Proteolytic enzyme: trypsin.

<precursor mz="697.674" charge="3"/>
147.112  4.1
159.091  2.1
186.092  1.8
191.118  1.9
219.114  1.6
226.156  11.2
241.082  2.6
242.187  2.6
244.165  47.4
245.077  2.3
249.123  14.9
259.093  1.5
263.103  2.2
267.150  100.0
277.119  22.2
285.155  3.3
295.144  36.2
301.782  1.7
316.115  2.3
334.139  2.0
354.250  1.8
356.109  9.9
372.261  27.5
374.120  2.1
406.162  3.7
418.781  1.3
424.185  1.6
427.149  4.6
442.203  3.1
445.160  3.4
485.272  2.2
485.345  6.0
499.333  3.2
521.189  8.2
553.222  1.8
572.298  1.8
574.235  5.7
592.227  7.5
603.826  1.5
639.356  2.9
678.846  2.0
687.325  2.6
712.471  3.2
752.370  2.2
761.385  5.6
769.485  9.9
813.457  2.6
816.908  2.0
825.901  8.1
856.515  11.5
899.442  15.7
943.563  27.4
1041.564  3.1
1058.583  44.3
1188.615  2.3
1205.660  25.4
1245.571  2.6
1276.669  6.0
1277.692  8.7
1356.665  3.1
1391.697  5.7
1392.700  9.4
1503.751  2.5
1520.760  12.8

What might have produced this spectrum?
FFFEEDAFDSSGNLIKPK
Posterior probability: 99%

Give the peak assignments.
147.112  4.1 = y1
159.091  2.1 = ?
186.092  1.8 = ?
191.118  1.9 = internal AF-CO
219.114  1.6 = internal AF
226.156  11.2 = y2-H2O
241.082  2.6 = internal EE-H2O
242.187  2.6 = internal IK
244.165  47.4 = y2
245.077  2.3 = internal ED
249.123  14.9 = internal FE-CO
259.093  1.5 = internal EE
263.103  2.2 = internal FD
267.150  100.0 = a2
277.119  22.2 = internal FE
285.155  3.3 = internal GNL
295.144  36.2 = b2
301.782  1.7 = ?
316.115  2.3 = internal EDA
334.139  2.0 = internal DAF
354.250  1.8 = y3-H2O
356.109  9.9 = internal EED-H2O
372.261  27.5 = y3
374.120  2.1 = internal EED
406.162  3.7 = internal FEE
418.781  1.3 = ?
424.185  1.6 = internal FFE
427.149  4.6 = ?
442.203  3.1 = ?
445.160  3.4 = internal EEDA
485.272  2.2 = ?
485.345  6.0 = y4
499.333  3.2 = ?
521.189  8.2 = internal FEED
553.222  1.8 = ?
572.298  1.8 = ?
574.235  5.7 = ?
592.227  7.5 = ?
603.826  1.5 = ?
639.356  2.9 = ?
678.846  2.0 = ?
687.325  2.6 = ?
712.471  3.2 = y6
752.370  2.2 = y14-NH3++
761.385  5.6 = ?
769.485  9.9 = y7
813.457  2.6 = ?
816.908  2.0 = ?
825.901  8.1 = ?
856.515  11.5 = y8
899.442  15.7 = ?
943.563  27.4 = y9
1041.564  3.1 = y10-NH3
1058.583  44.3 = y10
1188.615  2.3 = y11-NH3
1205.660  25.4 = y11
1245.571  2.6 = ?
1276.669  6.0 = ?
1277.692  8.7 = ?
1356.665  3.1 = ?
1391.697  5.7 = ?
1392.700  9.4 = ?
1503.751  2.5 = ?
1520.760  12.8 = y14

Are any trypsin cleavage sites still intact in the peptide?
Count: 0.

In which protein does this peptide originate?
Phytanoyl-CoA dioxygenase (SMACR_04372, A0A8S8ZDE0), residues 84 to 101.

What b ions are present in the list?
b2.

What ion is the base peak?
That's a2 at m/z 267.150, in other words the first 2 residues (FF), charge 1+, minus CO.